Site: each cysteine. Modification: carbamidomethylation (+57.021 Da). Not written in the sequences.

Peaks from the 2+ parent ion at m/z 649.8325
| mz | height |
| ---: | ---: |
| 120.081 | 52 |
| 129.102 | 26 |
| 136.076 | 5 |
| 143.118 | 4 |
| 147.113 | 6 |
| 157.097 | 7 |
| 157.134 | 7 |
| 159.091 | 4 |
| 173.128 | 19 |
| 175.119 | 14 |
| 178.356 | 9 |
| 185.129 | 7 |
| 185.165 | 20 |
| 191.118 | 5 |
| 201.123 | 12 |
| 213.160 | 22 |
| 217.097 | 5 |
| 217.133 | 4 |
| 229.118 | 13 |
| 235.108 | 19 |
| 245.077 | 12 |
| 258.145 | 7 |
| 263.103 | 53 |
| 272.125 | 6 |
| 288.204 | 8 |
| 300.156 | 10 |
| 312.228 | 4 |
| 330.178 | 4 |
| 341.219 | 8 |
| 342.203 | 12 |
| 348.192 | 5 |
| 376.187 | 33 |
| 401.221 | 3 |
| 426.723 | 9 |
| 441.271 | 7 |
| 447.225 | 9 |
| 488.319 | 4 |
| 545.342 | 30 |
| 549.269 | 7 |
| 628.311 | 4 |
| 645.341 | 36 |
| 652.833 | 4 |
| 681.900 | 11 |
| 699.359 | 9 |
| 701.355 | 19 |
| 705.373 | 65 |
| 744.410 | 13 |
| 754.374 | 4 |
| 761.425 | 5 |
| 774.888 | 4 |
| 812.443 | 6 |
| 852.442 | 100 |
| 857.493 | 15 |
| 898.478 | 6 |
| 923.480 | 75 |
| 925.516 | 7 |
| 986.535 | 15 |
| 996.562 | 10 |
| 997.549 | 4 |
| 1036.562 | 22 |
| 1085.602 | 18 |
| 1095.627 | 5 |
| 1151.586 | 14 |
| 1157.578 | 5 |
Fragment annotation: imm. F at 120.081; int. LA-CO at 157.134; int. SL-CO at 173.128; y1 at 175.119; int. LA at 185.129; int. SL at 201.123; int. DL at 229.118; a2 at 235.108; int. GSL at 258.145; b2 at 263.103; y2 at 288.204; int. DLA at 300.156; a3 at 348.192; b3 at 376.187; y7++ at 426.723; b4 at 447.225; y4 at 488.319; y5 at 545.342; y6 at 705.373; y7 at 852.442; y8 at 923.480; y9 at 1036.562; y10 at 1151.586
Best candidate: FDLAFCGSLLR
Probability correct: 0.99
Mods: only the fixed ones; Chemical formula: C59H91N15O16S; Bonds covered: 9 of 10; From protein: CBBY-like protein (CBBY, Q94K71); Residues: 304-314; Precursor neutral mass: 1297.650 Da; Residues whose order the peaks leave open: S8-L9
Further peaks fit a co-eluting peptide: GVDEFPFCVHLVSWEK (3+), giving y1 at 147.113; b2 at 157.097; b3 at 272.125; y4 at 549.269; y6 at 761.425; y7 at 898.478; y8 at 997.549; y9 at 1157.578

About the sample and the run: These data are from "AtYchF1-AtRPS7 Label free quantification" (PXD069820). Organism(s): Arabidopsis thaliana. Experimental condition: material: whole seedlings; time: 11 days old. Protease: trypsin. The measurements used Orbitrap Fusion Lumos as the mass spectrometer and HCD for fragmentation.